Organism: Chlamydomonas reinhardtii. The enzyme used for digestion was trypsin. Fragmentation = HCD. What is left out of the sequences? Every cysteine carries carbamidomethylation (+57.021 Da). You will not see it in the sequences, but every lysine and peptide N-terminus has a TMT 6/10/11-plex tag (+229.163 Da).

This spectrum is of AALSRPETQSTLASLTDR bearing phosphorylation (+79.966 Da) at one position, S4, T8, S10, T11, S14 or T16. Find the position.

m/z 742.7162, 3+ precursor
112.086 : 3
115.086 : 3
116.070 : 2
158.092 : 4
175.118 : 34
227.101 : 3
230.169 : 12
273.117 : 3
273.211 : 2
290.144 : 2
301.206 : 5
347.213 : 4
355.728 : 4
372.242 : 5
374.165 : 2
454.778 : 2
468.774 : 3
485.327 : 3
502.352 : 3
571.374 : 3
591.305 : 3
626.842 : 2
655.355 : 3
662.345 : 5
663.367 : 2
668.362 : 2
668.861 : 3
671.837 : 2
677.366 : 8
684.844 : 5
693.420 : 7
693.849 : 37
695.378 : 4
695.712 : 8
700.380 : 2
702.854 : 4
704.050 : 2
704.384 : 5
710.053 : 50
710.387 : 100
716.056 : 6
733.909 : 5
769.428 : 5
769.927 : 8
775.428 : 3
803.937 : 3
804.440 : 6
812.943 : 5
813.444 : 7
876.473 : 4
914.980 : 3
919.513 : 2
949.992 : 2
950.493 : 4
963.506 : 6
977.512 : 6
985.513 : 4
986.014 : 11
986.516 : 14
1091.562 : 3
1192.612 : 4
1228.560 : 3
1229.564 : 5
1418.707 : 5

Judged by y(11) at 1192.612 and y(13) at 1418.707, the fit is to S4 and not to T8. Looking at y(9) at 963.506, y(11) at 1192.612 and y(13) at 1418.707, the match is with S4, not with S10. The ion evidence from y(9) at 963.506, y(11) at 1192.612 and y(13) at 1418.707 matches a modified S4 and not a modification on T11. The modification is located at S4, i.e. AALS[Phospho]RPETQSTLASLTDR.

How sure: 0.99
Annotation: 175.118 is y(1) +R | 290.144 is y(2) +D | 591.305 is y(5) +SLT | 662.345 is y(6) +A | 775.428 is y(7) +L | 876.473 is y(8) +T | 963.506 is y(9) +S | 1091.562 is y(10) +Q | 1192.612 is y(11) +T | 1418.707 is y(13) +PE | 301.206 is b(1) +A | 372.242 is b(2) +A | 485.327 is b(3) +L | 158.092 is y(1)-NH3 | 273.117 is y(2)-NH3 | 374.165 is y(3)-NH3 | 355.728 is b(5)-H3PO4^2+ | 468.774 is b(7)-H3PO4^2+ | 626.842 is b(10)-H3PO4^2+ | 677.366 is b(11)-H3PO4^2+ | 733.909 is b(12)-H3PO4^2+ | 769.428 is b(13)-H3PO4^2+ | 812.943 is b(14)-H3PO4^2+ | 977.512 is b(17)-H3PO4^2+ | 273.211 is a(1) | 710.053 is precursor-H3PO4^3+ | 112.086 is R-NH3 immonium | 230.169 is intact tag | 710.387 is precursor-H3PO4^3+ isotope | 769.927 is b(13)-H3PO4^2+ isotope | 813.444 is b(14)-H3PO4^2+ isotope